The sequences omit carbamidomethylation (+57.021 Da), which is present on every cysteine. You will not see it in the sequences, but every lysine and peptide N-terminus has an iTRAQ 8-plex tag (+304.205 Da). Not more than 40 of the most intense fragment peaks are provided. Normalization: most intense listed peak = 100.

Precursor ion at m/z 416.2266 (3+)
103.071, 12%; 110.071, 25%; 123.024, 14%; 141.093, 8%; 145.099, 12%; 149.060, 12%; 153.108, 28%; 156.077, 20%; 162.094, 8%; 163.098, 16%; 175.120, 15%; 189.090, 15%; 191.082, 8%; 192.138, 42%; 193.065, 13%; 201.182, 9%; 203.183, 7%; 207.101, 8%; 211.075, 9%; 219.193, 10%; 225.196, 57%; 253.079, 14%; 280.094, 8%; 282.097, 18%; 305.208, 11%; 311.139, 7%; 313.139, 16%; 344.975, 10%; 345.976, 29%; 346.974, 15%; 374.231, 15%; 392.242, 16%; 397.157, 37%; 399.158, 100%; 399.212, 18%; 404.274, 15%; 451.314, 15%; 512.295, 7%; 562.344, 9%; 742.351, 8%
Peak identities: 175.120 = y_1, 399.212 = y_3, 512.295 = y_4, 742.351 = y_6, 392.242 = b_1, 110.071 = imm. H
Best candidate: SIDDLSHR (90%)
PTMs: only the fixed ones | Molecular formula: C45[13C]7H87N16[15N]O18 | Share of listed intensity explained: 12% | Cleavages seen: 5 of 7 | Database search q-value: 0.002 | Neutral mass: 1245.658 Da | Order taken from the database: S6-H7

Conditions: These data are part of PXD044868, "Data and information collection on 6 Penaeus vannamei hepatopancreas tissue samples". Sample origin: Penaeus vannamei. Conditions of this sample: material: hepatopancreas; treatment: white spot syndrome virus infection; time: 12 h post infection. Protease used: trypsin. Run on Q Exactive HF.